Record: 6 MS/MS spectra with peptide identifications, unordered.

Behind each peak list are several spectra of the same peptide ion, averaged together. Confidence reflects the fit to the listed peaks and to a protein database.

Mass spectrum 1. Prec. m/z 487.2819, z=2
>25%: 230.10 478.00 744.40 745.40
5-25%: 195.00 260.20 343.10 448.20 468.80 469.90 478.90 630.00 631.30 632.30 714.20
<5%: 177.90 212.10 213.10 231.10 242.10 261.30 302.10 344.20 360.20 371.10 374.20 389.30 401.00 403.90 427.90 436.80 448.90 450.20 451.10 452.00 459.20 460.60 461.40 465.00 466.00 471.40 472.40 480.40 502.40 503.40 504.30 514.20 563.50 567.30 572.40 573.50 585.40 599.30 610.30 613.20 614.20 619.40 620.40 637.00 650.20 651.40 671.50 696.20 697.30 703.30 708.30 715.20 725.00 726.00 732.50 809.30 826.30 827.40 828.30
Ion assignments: 260.20 (y2), 389.30 (y3), 502.40 (y4), 631.30 (y5), 744.40 (y6), 436.80 (y7++), 230.10 (b2), 343.10 (b3), 472.40 (b4), 714.20 (b6), 827.40 (b7), 212.10 (b2-H2O), 696.20 (b6-H2O), 478.00 (p-H2O++), 632.30 (y5 iso1), 715.20 (b6 iso1), 745.40 (y6 iso1), 828.30 (b7 iso1)
Putative peptide: TQLELELK
Estimated probability: 99%
Alternatives: none in contention
Modifications: none
Monoisotopic mass: 972.5492 Da

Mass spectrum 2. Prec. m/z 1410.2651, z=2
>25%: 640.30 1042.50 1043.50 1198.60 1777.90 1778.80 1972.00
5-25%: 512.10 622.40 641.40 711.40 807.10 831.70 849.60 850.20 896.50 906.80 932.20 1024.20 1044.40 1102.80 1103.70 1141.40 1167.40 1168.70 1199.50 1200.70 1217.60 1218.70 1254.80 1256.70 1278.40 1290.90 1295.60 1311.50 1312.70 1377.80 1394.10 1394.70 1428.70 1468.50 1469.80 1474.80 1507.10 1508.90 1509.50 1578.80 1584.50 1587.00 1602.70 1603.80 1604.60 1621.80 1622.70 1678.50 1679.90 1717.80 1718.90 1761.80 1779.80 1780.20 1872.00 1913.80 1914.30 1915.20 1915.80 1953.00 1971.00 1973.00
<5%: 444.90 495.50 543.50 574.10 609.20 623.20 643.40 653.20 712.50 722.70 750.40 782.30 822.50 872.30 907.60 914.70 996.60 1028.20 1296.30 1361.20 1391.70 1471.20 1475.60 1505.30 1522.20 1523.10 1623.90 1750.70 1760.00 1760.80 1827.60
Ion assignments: 640.30 (y6), 711.40 (y7), 782.30 (y8), 1042.50 (y10), 1198.60 (y12), 1474.80 (y14), 1602.70 (y15), 1717.80 (y16), 1913.80 (y18), 1971.00 (y19), 849.60 (b8), 1217.60 (b12), 1621.80 (b15), 1777.90 (b17), 1953.00 (y19-H2O), 1603.80 (b15-H2O), 1760.00 (b17-H2O), 641.40 (y6 iso1), 712.50 (y7 iso1), 1043.50 (y10 iso1), 1199.50 (y12 iso1), 1218.70 (b12 iso1), 1622.70 (b15 iso1), 1718.90 (y16 iso1), 1778.80 (b17 iso1), 1972.00 (y19 iso1)
Putative peptide: VPLPSEILGPVDQYLGVPYAAPPIGEK
Estimated probability: 99%
Alternatives: none in contention
Modifications: none
Monoisotopic mass: 2818.5157 Da
Protein: Neuroligin-3 (Nlgn3, Q62889)

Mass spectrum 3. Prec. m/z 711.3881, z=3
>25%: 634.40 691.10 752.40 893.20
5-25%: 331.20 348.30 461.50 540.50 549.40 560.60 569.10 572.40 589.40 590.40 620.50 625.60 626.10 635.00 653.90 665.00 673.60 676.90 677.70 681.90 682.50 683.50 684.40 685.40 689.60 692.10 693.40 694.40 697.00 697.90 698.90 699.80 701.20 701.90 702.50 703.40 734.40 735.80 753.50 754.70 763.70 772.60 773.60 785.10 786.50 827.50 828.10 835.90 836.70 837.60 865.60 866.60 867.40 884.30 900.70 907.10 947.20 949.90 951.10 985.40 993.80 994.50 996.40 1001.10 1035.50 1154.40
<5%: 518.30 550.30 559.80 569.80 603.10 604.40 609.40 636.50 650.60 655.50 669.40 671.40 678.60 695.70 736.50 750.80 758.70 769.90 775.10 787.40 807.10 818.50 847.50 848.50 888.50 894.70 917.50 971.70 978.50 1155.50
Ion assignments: 348.30 (y3), 461.50 (y4), 589.40 (y5), 752.40 (y6), 865.60 (y7), 671.40 (b5), 786.50 (b6), 549.40 (b9++), 634.40 (b11++), 691.10 (b12++), 772.60 (b13++), 893.20 (b15++), 993.80 (b17++), 572.40 (y5-NH3), 848.50 (y7-NH3), 665.00 (y12-H2O++), 540.50 (b9-H2O++), 763.70 (b13-H2O++), 884.30 (b15-H2O++), 569.10 (y10++ or b10-H2O++), 625.60 (y11++ or b11-H2O++), 590.40 (y5 iso1), 753.50 (y6 iso1), 787.40 (b6 iso1), 866.60 (y7 iso1)
Putative peptide: RLWNTDPLTGILYQINSK
Estimated probability: 99%
Alternatives: none in contention
Modifications: none
Monoisotopic mass: 2131.1426 Da

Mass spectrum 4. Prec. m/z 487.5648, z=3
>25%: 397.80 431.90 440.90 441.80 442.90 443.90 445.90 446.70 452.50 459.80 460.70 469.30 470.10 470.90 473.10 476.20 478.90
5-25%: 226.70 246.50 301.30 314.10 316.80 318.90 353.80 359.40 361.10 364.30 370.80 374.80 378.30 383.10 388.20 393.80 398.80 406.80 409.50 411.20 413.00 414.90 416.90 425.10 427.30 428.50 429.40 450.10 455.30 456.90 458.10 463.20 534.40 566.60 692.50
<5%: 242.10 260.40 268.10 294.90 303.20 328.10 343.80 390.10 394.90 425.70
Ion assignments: 450.10 (y4), 301.30 (b3), 469.30 (b5), 361.10 (y3-H2O)
Putative peptide: NSVPAVEGEQAGM(ox)R
Estimated probability: 90%
Alternatives: none in contention
Modifications: oxidation on M13
Monoisotopic mass: 1459.6725 Da

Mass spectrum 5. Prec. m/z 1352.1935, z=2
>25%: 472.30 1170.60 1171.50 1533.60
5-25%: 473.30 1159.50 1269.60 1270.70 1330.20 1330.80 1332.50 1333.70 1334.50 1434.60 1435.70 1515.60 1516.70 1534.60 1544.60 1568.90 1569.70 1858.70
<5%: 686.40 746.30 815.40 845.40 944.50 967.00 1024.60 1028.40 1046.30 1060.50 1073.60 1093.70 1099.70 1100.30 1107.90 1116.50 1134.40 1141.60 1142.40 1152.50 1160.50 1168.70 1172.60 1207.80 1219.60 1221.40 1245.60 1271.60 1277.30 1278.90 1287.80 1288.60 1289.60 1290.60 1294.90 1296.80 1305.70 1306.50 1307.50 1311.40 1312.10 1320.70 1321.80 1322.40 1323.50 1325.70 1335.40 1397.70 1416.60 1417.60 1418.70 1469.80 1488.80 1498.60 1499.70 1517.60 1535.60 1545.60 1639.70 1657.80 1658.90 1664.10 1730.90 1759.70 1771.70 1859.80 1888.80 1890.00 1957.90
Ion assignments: 472.30 (y4), 686.40 (y6), 815.40 (y7), 944.50 (y8), 1170.60 (y10), 1269.60 (y11), 1397.70 (y12), 1544.60 (y13), 1657.80 (y14), 1771.70 (y15), 1858.70 (y16), 845.40 (b8), 1159.50 (b11), 1306.50 (b12), 1434.60 (b13), 1533.60 (b14), 1888.80 (b17), 1152.50 (y10-H2O), 1639.70 (y14-H2O), 1288.60 (b12-H2O), 1417.60 (b13-NH3), 1515.60 (b14-H2O), 1516.70 (b14-NH3), 473.30 (y4 iso1), 1160.50 (b11 iso1), 1171.50 (y10 iso1), 1270.70 (y11 iso1), 1307.50 (b12 iso1), 1418.70 (b13-NH3 iso1), 1435.70 (b13 iso1), 1517.60 (b14-NH3 iso1), 1534.60 (b14 iso1), 1545.60 (y13 iso1), 1658.90 (y14 iso1), 1859.80 (y16 iso1), 1890.00 (b17 iso1)
Putative peptide: VFSAVELVSNIM(ox)QVPEEETIPVEK
Estimated probability: 99%
Alternatives: none in contention
Modifications: oxidation on M12
Monoisotopic mass: 2702.3725 Da
Protein: Dipeptidase 1 (Dpep1, P31430)

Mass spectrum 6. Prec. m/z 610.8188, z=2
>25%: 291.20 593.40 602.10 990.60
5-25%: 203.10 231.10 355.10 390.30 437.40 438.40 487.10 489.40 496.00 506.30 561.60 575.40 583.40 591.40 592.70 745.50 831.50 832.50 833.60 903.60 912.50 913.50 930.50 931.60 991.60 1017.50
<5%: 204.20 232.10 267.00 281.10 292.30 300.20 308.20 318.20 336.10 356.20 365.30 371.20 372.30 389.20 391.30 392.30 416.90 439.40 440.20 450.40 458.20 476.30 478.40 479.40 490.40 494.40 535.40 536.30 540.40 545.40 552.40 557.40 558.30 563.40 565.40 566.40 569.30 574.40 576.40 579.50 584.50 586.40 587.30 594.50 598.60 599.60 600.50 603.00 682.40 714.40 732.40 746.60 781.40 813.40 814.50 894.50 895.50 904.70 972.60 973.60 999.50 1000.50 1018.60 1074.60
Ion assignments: 204.20 (y2), 291.20 (y3), 390.30 (y4), 489.40 (y5), 745.50 (y7), 832.50 (y8), 903.60 (y9), 990.60 (y10), 496.00 (y10++), 231.10 (b2), 318.20 (b3), 732.40 (b7), 831.50 (b8), 930.50 (b9), 1017.50 (b10), 972.60 (y10-H2O), 371.20 (b4-H2O), 586.40 (b6-H2O), 813.40 (b8-H2O), 912.50 (b9-H2O), 999.50 (b10-H2O), 203.10 (a2), 602.10 (p-H2O++), 391.30 (y4 iso1), 490.40 (y5 iso1), 746.60 (y7 iso1), 833.60 (y8 iso1), 904.70 (y9 iso1), 931.60 (b9 iso1), 991.60 (y10 iso1), 1018.60 (b10 iso1)
Putative peptide: VMSASQQVVSGK
Estimated probability: 99%
Alternatives: none in contention
Modifications: none
Monoisotopic mass: 1219.6231 Da

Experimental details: Material from Rattus norvegicus was analysed. The peptide ions were fragmented by CID. Fragments were measured at unit resolution, so match them within 0.5 m/z.